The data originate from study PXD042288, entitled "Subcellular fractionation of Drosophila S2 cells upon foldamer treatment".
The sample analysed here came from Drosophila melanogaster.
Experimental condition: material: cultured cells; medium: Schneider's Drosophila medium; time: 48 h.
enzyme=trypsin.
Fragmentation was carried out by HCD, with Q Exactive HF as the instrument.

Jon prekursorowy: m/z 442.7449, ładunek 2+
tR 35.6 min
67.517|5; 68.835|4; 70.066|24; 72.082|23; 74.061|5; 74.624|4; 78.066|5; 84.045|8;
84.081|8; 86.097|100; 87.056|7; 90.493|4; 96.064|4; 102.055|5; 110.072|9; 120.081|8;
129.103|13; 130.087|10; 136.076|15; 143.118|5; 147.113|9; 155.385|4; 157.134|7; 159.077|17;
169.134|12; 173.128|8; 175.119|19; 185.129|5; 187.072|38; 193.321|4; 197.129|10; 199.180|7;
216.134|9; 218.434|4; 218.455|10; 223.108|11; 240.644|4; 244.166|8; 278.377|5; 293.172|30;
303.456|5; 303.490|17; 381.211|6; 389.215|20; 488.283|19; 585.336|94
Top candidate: GELPVVDR
Match confidence: near certain
Next best: -
Mods: none | Intensity explained: 65% | Cleavages seen: 5 of 7 | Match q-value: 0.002 | Residues the ladder does not order: G1-E2, V6-D7
Fragment matches: 70.07 (P immonium), 72.08 (V immonium), 84.05 (E-H2O immonium), 86.10 (L/I immonium), 102.06 (E immonium), 159.08 (a2), 169.13 (PV-CO internal), 175.12 (y1), 187.07 (b2), 197.13 (PV internal), 293.17 (y5 2+), 389.22 (y3), 488.28 (y4), 585.34 (y5)